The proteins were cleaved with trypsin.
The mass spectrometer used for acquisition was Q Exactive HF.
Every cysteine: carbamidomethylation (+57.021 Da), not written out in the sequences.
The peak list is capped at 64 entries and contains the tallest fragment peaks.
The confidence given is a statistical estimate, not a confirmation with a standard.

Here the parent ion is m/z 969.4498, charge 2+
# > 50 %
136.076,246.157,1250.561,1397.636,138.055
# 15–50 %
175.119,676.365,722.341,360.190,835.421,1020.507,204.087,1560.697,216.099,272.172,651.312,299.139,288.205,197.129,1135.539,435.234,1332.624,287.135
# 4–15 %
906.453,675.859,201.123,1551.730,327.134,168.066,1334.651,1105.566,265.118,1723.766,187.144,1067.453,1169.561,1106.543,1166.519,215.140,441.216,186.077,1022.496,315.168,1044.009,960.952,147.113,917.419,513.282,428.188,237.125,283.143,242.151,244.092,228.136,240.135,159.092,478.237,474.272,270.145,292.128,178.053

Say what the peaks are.
y1 +R (175.119); y2 +P (272.172); y3 +Y (435.234); y5 +SE (651.312); y6 +A (722.341); y7 +L (835.421); y8 +A (906.453); y9 +N (1020.507); y10 +D (1135.539); y11 +D (1250.561); y12 +F (1397.636); y13 +Y (1560.697); y14 +Y (1723.766); b2 +IT (215.140); b2-H2O (197.129); b3-H2O (360.190); a2 (187.144); precursor-NH3 2+ (960.952); int. TY-CO (237.125); int. TY (265.118); int. YY-CO (299.139); int. YY (327.134); imm Y (136.076)

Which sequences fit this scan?
ITYYFDDNALASEYPR
Est. probability: 99%
Could also be: none